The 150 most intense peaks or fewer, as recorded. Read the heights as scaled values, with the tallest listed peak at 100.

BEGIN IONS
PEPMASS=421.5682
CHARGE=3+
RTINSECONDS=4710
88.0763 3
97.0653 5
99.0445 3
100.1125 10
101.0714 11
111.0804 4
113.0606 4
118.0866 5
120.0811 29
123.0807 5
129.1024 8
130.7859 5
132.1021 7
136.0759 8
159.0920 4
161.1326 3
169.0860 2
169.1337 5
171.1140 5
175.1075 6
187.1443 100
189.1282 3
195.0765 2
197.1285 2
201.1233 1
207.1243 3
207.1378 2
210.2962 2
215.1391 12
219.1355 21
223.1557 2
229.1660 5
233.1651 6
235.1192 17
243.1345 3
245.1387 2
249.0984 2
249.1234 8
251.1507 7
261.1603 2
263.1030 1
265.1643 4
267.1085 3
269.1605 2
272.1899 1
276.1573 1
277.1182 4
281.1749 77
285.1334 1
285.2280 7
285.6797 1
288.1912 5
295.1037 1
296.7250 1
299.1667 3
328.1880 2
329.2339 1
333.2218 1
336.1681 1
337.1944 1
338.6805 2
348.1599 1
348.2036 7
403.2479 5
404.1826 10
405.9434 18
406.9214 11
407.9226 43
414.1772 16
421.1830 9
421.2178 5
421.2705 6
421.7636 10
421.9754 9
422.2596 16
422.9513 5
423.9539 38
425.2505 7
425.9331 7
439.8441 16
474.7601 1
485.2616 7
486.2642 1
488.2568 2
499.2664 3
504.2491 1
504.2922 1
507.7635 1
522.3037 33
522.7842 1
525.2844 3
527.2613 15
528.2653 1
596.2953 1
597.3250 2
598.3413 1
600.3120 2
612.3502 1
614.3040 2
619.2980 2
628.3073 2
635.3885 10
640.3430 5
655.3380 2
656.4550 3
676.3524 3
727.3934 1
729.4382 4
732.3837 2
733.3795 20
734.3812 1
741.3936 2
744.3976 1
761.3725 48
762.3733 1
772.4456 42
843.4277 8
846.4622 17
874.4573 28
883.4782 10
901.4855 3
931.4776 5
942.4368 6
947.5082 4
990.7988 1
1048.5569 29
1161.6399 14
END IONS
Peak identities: y1+ = 118.0866, imm(F) = 120.0811, y2+ = 175.1075, a2+ = 187.1443, b2-H2O+ = 197.1285, b2+ = 215.1391, y3+ = 288.1912, int(HLP) = 348.2036, int(FEH) = 414.1772, y4+ = 425.2505, int(HLPH) = 485.2616, int(HLPH) M+1 = 486.2642, b8++ = 488.2568, y5+ = 522.3037, int(LFEH) = 527.2613, int(LFEH) M+1 = 528.2653, a5+ = 600.3120, b5+ = 628.3073, y6+ = 635.3885, b6+ = 741.3936, y7+ = 772.4456, y8-H2O+ = 883.4782, y8+ = 901.4855, y9+ = 1048.5569, y10+ = 1161.6399
Peptide: TLFEHLPHIGV (prob. 0.99)
Formula: C60H91N15O15
Mass error: +0.7 ppm
Matched intensity: 34%
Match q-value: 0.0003
Observed mass: 1261.683 Da

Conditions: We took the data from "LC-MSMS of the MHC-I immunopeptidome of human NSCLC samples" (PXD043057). Biological source: Homo sapiens. Experimental condition: material: lung tumor tissue; clinical group: non-small cell lung carcinoma; extract: MHC class I immunoprecipitation (W6/32), eluted peptides. Measurement was carried out with no protease digestion. Data were collected on orbitrap.